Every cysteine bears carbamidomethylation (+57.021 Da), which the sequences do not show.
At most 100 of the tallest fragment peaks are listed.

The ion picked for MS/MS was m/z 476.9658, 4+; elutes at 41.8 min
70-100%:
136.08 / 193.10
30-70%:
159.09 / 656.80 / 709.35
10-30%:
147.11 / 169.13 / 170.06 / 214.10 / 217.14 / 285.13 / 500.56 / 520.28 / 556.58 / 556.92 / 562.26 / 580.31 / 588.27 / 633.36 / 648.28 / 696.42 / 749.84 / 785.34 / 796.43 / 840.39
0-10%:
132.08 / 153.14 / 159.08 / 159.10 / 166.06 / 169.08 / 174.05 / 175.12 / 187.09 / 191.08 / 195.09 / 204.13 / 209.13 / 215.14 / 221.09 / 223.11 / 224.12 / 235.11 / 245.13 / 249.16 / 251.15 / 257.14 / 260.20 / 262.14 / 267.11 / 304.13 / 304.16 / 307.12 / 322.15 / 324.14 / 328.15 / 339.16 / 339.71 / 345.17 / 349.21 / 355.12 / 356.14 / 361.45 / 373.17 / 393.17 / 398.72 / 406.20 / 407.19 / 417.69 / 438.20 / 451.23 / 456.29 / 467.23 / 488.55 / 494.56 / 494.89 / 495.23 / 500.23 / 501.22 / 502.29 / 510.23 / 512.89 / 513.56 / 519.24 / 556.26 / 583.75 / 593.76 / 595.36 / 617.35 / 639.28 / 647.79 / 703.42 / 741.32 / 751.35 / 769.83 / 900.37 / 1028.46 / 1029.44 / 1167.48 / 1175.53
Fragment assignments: 147.11: y1, 262.14: y2, 519.24: y4, 648.28: y5, 785.34: y6, 393.17: y6 2+, 900.37: y7, 1028.46: y8, 1175.53: y9, 588.27: y9 2+, 656.80: y10 2+, 438.20: y10 3+, 749.84: y11 2+, 500.23: y11 3+, 562.26: y12 3+, 221.09: b2, 373.17: y3-NH3, 187.09: y3-NH3 2+, 501.22: y4-H2O, 647.79: y10-H2O 2+, 741.32: y11-NH3 2+, 193.10: a2, 257.14: int. HF-CO, 285.13: int. HF, 324.14: int. WH, 510.23: int. KDHE, 136.08: imm. Y, 159.09: imm. W, 500.56: y11 3+ 13C
Suggested sequence: GYWWHFKDHEEQDK
ID confidence: 99%
Elemental formula: C89H113N23O25
Mass error: +3.3 ppm
Explained intensity: 54%
Neutral mass: 1903.834 Da
Stretches of unproven order: G1-Y2, E11-Q12

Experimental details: Species sampled: Homo sapiens. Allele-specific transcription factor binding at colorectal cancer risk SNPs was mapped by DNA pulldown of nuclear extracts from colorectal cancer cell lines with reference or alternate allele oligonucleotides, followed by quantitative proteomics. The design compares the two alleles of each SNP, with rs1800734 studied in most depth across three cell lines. Experimental condition: strain: LoVo. Enzyme used for proteolysis: trypsin. Tandem mass spectra were obtained by HCD.